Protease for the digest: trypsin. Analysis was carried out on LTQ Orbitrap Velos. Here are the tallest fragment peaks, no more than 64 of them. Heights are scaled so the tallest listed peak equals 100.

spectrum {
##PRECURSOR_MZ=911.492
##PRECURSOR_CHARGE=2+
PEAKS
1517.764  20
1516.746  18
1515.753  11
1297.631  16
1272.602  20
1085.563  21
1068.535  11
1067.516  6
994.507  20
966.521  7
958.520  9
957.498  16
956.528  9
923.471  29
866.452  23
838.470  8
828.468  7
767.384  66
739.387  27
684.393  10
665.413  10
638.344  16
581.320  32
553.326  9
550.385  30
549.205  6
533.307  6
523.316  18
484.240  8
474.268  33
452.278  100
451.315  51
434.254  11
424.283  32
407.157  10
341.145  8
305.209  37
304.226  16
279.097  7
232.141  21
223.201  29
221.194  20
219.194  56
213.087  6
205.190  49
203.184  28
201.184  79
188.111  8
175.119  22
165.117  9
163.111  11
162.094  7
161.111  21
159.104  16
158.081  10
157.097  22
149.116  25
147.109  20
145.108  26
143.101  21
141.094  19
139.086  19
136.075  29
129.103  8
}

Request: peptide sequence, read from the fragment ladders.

The precursor appears at m/z 911.492 with charge 2+; its neutral mass is 1820.969 Da.

y ladder as read from the C-terminus, with water plus a proton (19.018) as the base:
y1 451.315: +432.297 = K(+304.21)
y2 550.385: +99.070 = V
y3 665.413: +115.028 = D
y4 828.468: +163.055 = Y
y(n) 956.528: +128.060 = possibly Q, or A + G
What remains between the final y ion and the whole peptide (MH+)? 865.45 = a gap of unknown composition

With a proton (1.007) as the starting point, the b ladder from the N-terminus reads:
b1 452.278: +451.271 = F with the terminal +304.21
b2 581.320: +129.042 = E
b3 638.344: +57.024 = G
b4 767.384: +129.040 = E
b5 866.452: +99.068 = V
b6 923.471: +57.019 = G
b7 994.507: +71.036 = A
b9 1272.602: +278.095 = possibly D + Y, or F + M, or M + M(+15.99)
From the final b ion to the full peptide (MH+, water subtracted): 531.36 = possibly K(+304.21) + V

Calculated mass 1820.977 Da; matched peptide (itraq8)-FEGEVGAYDVK(itraq8).

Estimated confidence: 0.99
Peak labels:
m/z 451.315: y1
m/z 550.385: y2
m/z 665.413: y3
m/z 828.468: y4
m/z 956.528: y6
m/z 452.278: b1
m/z 581.320: b2
m/z 638.344: b3
m/z 767.384: b4
m/z 866.452: b5
m/z 923.471: b6
m/z 994.507: b7
m/z 1272.602: b9
m/z 424.283: a1
m/z 553.326: a2
m/z 739.387: a4
m/z 407.157: int. GAYD
m/z 136.075: imm(Y)
m/z 305.209: tag ion